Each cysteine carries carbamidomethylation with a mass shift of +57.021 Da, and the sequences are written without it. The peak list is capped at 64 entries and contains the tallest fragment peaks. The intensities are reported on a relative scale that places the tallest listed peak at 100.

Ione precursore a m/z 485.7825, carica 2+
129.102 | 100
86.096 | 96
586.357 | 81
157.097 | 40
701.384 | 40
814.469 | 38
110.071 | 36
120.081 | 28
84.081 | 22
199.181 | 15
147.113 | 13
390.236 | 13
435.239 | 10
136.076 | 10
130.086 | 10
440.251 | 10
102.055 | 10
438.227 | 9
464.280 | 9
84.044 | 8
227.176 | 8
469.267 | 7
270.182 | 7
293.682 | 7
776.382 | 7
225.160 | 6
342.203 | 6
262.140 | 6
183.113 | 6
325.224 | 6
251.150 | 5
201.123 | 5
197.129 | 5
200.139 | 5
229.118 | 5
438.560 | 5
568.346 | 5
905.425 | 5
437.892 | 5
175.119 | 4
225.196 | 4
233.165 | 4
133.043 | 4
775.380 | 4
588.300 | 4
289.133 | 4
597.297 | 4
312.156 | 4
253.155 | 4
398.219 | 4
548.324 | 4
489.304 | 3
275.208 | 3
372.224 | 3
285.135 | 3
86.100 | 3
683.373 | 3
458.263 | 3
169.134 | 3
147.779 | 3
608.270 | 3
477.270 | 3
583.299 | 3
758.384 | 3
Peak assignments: no assignments
Call: no reliable match

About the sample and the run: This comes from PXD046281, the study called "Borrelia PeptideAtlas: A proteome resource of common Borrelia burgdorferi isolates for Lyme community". organism=Borreliella burgdorferi. Conditions of this sample: run type: fraction series; strain: B31-5A4; extract: total proteome, high pH reversed-phase fractionation; fraction: fraction 10.